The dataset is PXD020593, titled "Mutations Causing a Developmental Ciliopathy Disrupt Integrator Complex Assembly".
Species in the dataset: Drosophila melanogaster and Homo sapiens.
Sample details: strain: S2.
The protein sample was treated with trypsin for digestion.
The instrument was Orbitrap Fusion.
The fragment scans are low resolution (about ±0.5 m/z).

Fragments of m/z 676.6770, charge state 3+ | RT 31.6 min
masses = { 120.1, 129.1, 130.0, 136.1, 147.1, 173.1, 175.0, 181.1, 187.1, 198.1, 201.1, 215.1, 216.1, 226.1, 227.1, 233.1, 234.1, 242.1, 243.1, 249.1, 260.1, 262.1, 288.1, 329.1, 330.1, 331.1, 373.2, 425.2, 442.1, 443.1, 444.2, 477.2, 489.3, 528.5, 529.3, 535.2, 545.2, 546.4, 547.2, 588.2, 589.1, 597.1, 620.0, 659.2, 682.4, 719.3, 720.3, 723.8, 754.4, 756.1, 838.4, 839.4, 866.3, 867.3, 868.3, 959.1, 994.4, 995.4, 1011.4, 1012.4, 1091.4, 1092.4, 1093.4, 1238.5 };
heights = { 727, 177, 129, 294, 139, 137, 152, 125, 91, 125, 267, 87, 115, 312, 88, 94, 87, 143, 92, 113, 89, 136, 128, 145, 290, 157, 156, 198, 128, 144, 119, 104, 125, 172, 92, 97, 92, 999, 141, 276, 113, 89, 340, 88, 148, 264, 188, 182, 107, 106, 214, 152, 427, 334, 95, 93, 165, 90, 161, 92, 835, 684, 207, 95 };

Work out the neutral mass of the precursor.
Take the m/z, subtract 1.00728, multiply what remains by 3, and you get 2027.009 Da.

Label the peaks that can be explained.
175.0 y1, 288.1 y2, 425.2 y3, 588.2 y4, 719.3 y5, 866.3 y6, 994.4 y7, 1091.4 y8, 546.4 y8 2+, 1238.5 y9, 620.0 y9 2+, 201.1 b2, 329.1 b3, 443.1 b4, 173.1 a2, 120.1 Imm-F, 136.1 Imm-Y, 589.1 y4 M+1, 995.4 y7 M+1, 1092.4 y8 M+1

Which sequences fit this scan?
LSQNFSLFPQFMYHLR - 0.99

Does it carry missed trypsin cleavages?
It has none.

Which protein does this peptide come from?
Protein transport protein SEC23 (Sec23, A0A0B4K5Z8, Drosophila melanogaster), residues 578 to 593.

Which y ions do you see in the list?
y1, y2, y3, y4, y5, y6, y7, y8 and y9.